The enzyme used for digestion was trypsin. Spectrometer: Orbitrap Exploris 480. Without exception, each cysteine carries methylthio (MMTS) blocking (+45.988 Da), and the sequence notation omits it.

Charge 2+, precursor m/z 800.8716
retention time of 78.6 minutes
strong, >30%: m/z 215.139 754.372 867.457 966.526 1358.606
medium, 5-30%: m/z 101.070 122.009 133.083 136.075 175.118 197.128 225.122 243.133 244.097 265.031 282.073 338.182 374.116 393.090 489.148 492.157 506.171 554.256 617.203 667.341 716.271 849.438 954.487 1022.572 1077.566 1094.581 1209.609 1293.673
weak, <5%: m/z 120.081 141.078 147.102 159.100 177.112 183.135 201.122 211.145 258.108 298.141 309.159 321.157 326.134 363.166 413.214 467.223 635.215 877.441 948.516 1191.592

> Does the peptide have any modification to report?
No.

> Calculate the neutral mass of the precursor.
That works out to 1599.729 Da: (m/z − 1.00728) × 2.

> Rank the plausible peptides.
ELCDQVLSLSEYR
Reliability: very high

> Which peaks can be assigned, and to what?
101.07: imm(Q)
136.08: imm(Y)
175.12: y1
201.12: internal LS
215.14: a2
225.12: b2-H2O
243.13: b2
265.03: internal CD
321.16: y2-NH3
338.18: y2
374.12: b3-H2O
393.09: internal CDQ
467.22: y3
489.15: b4-H2O
492.16: internal CDQV
506.17: internal LCDQ
554.26: y4
617.20: b5-H2O
635.22: b5
667.34: y5
716.27: b6-H2O
754.37: y6
849.44: y7-H2O
867.46: y7
948.52: y8-H2O
966.53: y8
1094.58: y9
1191.59: y10-H2O
1209.61: y10
1358.61: y11

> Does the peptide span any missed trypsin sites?
No missed cleavages.